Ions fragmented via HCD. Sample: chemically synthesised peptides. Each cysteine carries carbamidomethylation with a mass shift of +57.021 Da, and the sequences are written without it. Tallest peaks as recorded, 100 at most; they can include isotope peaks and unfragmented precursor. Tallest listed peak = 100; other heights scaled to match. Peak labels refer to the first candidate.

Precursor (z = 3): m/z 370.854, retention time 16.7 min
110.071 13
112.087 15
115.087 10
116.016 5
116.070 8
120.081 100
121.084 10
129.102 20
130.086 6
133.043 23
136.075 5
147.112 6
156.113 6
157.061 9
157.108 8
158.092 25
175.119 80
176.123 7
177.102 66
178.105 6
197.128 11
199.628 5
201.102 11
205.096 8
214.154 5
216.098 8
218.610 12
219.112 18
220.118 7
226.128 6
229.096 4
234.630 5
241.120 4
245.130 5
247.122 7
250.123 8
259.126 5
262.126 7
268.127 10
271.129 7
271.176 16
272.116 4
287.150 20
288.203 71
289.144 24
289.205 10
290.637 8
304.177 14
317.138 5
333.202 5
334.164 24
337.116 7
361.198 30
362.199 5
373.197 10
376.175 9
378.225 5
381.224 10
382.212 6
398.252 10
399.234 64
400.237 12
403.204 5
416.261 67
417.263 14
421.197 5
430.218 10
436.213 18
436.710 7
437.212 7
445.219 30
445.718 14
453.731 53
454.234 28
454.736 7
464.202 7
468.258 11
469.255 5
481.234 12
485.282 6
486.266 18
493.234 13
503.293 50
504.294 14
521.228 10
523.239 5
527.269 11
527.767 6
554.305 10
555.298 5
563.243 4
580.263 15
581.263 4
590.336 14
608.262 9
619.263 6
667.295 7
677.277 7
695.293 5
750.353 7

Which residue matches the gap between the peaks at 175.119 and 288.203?
Gap 113.084: leucine or isoleucine (L/I), residue mass 113.084.

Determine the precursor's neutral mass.
1109.540 Da, where the mass equals 3 times (m/z − 1.00728).

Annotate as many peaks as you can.
112.09: imm(R-NH3)
120.08: imm(F)
121.08: imm(F) isotope
133.04: imm(C(cam))
157.11: y1-H2O
158.09: y1-NH3
175.12: y1
176.12: y1 isotope
177.10: a2
178.11: a2 isotope
205.10: b2
216.10: int SQ
271.18: y2-NH3
287.15: y5-NH3^2
288.20: y2
289.14: int RC-CO
289.21: y2 isotope
304.18: int FR
317.14: int RC
333.20: a3
361.20: b3
362.20: b3 isotope
398.25: y3-H2O
399.23: y3-NH3
400.24: y3-NH3 isotope
416.26: y3
417.26: y3 isotope
445.22: y7-NH3^2
445.72: y7-NH3^2 isotope
453.73: y7^2
454.23: y7^2 isotope
454.74: y7^2 2nd isotope
485.28: y4-H2O
486.27: y4-NH3
493.23: a4
503.29: y4
504.29: y4 isotope
521.23: b4
527.27: y8^2
527.77: y8^2 isotope
580.26: a5
581.26: a5 isotope
608.26: b5
667.30: a6
677.28: b6-H2O
695.29: b6
750.35: y6

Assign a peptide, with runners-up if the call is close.
GFRCSSQLR
Probability correct: 0.99
Competing matches: none in contention